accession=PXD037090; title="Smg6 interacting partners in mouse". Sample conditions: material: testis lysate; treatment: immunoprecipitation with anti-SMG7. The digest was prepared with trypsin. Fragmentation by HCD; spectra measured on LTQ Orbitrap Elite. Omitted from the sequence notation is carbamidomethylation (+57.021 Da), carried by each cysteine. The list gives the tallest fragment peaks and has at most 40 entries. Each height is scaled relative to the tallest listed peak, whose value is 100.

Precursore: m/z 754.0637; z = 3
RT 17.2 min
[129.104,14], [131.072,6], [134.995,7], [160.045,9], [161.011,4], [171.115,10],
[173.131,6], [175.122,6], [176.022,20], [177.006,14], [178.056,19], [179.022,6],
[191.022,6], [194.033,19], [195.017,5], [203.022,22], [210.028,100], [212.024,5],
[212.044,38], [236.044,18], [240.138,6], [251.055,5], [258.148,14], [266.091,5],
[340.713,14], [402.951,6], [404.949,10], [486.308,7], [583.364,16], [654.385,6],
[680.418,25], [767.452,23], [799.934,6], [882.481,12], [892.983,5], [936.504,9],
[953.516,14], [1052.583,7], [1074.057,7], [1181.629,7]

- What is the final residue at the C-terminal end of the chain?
  R (arginine).

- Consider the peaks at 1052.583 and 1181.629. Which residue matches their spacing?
  Observed difference: 129.046. Matching residue: glutamate (E). Residue mass: 129.043.

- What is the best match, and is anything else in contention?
  IGSMSSVTSTKEVADSPPPLTR
ID confidence: probable

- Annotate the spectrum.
  y6 at 680.418, y7 at 767.452, y5 at 583.364, b3 at 258.148, y9 at 953.516, y6++ at 340.713, y8 at 882.481, b2 at 171.115, y18++ at 936.504, y10 at 1052.583, y4 at 486.308, y11 at 1181.629, y21++ at 1074.057, b3-H2O at 240.138, y15++ at 799.934, y1 at 175.122, y17++ at 892.983

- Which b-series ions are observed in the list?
  b2 and b3.

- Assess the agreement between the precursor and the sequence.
  The calculated m/z comes out at 754.0545, for an error of +12.2 ppm.